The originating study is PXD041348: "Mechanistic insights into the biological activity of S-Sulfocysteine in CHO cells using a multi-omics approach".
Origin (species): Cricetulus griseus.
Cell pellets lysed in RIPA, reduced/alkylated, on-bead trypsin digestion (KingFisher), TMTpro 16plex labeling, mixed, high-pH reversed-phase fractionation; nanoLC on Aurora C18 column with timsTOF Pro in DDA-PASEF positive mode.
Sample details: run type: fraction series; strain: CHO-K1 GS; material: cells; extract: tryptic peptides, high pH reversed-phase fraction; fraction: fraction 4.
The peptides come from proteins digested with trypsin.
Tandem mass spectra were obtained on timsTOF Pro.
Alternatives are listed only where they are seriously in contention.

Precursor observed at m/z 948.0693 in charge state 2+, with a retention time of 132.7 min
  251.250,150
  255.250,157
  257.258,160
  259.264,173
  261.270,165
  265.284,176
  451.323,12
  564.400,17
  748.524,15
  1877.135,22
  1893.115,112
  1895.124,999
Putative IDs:
- (+304.21)-ALEQGC(+57.02)ALALLK(+304.21), 0.85
Elemental formula: C72[13C]14H149N17[15N]4O23S
Precursor mass error: +1.8 ppm
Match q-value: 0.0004
Neutral mass: 1894.124 Da
Stretches of unproven order: A1-L8, A9-L10
Annotated peaks: 451.32 y1 +K(+304.21); 564.40 y2 +L; 748.52 y4 +AL; 1895.12 p